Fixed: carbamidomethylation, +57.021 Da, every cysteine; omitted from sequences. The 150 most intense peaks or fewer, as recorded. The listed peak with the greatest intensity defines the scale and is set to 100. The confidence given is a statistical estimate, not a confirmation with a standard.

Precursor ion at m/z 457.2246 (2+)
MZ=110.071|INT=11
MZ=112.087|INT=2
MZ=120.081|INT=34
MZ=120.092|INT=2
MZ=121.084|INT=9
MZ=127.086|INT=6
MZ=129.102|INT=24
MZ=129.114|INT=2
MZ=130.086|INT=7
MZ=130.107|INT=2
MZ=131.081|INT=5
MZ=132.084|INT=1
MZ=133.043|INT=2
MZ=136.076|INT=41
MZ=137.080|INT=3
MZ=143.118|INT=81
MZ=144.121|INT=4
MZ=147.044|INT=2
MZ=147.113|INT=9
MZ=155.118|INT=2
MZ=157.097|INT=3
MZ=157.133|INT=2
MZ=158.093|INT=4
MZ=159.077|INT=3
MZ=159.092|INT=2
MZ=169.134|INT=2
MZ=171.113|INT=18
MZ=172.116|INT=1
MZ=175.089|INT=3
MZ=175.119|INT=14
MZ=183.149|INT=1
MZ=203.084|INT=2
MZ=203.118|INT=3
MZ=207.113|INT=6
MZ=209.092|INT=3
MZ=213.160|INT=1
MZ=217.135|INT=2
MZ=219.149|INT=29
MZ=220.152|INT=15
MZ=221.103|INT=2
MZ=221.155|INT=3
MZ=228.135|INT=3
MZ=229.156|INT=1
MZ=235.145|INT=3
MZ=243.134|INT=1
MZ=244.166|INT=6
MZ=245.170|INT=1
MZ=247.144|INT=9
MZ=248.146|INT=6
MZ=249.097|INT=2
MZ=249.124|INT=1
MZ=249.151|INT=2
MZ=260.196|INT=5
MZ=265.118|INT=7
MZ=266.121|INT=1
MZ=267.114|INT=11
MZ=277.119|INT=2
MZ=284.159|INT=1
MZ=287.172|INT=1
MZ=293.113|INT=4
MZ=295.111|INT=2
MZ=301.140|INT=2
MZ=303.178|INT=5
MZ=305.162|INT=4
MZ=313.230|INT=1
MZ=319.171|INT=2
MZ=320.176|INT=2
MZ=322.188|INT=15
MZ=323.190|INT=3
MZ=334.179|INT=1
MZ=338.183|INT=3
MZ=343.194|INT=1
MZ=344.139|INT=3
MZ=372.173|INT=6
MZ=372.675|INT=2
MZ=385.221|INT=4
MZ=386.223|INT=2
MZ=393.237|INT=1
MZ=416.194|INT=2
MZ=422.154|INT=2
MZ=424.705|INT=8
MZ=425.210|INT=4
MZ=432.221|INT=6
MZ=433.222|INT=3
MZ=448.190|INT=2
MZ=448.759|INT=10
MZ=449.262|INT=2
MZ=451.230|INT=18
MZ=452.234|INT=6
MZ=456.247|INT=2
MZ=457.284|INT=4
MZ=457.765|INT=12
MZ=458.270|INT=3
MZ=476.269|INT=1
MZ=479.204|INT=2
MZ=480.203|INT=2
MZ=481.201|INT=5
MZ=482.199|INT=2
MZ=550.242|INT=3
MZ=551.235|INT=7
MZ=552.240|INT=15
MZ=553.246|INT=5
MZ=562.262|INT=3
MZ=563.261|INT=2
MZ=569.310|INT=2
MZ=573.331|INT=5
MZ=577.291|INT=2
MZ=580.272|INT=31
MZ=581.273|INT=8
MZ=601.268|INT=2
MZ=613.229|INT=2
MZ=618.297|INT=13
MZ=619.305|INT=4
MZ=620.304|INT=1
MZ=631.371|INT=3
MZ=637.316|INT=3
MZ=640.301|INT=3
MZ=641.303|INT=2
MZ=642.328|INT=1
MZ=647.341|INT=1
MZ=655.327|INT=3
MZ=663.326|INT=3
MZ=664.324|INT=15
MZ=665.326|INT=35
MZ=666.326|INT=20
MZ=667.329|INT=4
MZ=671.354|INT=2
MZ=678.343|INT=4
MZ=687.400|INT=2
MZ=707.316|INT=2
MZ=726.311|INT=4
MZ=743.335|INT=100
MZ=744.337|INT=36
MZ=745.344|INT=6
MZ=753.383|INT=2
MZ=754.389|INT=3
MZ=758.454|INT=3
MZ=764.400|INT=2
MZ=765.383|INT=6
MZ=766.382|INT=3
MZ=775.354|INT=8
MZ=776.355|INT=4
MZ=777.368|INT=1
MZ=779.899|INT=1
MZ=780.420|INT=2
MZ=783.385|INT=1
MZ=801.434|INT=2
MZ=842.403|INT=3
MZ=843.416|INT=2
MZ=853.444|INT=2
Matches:
- AVYEEFR, high
Chemical formula: C42H60N10O13
Theoretical neutral mass: 912.4341 Da
Precursor error: +0.6 ppm
Matched intensity: 48%
Bond coverage: 6 of 6
Observed mass: 912.435 Da
Stretches of unproven order: none
Assigned peaks: 743.335 [y(5)], 143.118 [a(2)], 136.076 [immonium Y], 744.337 [y(5) 13C], 120.081 [immonium F], 580.272 [y(4)], 171.113 [b(2)], 451.230 [y(3)], 322.188 [y(2)], 175.119 [y(1)], 121.084 [immonium F 13C], 581.273 [y(4) 13C], 265.118 [YE-CO internal], 372.173 [y(5)++], 745.344 [y(5) 13C2], 452.234 [y(3) 13C], 293.113 [YE internal], 144.121 [a(2) 13C], 305.162 [y(2)-NH3], 158.093 [y(1)-NH3], 726.311 [y(5)-NH3], 842.403 [y(6)], 562.262 [y(4)-H2O], 323.190 [y(2) 13C], 433.222 [y(3)-H2O], 137.080 [immonium Y 13C], 372.675 [y(5)++ 13C], 422.154 [YEE internal], 277.119 [EF internal], 112.087 [immonium R-NH3], 563.261 [y(4)-H2O 13C], 129.114 [immonium R], 266.121 [YE-CO internal 13C], 172.116 [b(2) 13C], 249.124 [EF-CO internal], 334.179 [b(3)]

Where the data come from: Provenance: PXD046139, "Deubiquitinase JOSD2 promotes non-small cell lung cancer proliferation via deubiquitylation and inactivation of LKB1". The sample is from Homo sapiens. Recorded for this sample: material: cell lysate affinity pull-down. Cleaved with trypsin. Fragmentation: HCD; instrument: Q Exactive Plus.